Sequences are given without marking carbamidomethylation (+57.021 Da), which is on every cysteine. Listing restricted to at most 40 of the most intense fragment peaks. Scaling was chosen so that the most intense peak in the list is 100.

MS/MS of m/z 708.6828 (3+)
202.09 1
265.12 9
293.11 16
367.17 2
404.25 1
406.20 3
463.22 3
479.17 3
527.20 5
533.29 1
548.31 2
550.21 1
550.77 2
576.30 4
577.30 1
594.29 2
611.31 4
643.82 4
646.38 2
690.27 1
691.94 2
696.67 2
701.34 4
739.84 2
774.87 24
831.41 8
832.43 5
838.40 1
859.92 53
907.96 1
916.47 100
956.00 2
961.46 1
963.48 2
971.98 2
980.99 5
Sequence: YEIGLFDVSHMGEIEVTGK
Certainty: almost certain
Theoretical neutral mass: 2123.0245 Da
Precursor error: +1.0 ppm
Matched intensity: 91%
Cleavages seen: 13 of 18
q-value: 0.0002
Protein: Aminomethyltransferase (gcvT, P64224)
Position in protein: 45-63
Precursor neutral mass: 2123.027 Da
Stretches of unproven order: M11-E13, V16-K19
Peak assignments: 265.12 a2; 293.11 b2; 404.25 y4; 406.20 b3; 463.22 b4; 533.29 y5; 548.31 a5; 550.77 y10++; 576.30 b5; 594.29 y11++; 611.31 y17+++; 643.82 y12++; 646.38 y6; 701.34 y13++; 739.84 b13++; 774.87 y14++; 831.41 y15++; 838.40 b7; 859.92 y16++; 916.47 y17++; 963.48 y9; 971.98 y18-H2O++; 980.99 y18++

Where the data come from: Taxon: Staphylococcus aureus. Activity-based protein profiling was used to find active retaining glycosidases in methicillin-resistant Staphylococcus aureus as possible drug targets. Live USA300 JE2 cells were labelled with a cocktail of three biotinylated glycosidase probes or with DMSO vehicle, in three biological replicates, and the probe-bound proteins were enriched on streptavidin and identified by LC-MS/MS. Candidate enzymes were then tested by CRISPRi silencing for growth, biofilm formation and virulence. enzyme=trypsin. These are CID spectra acquired on LTQ Orbitrap.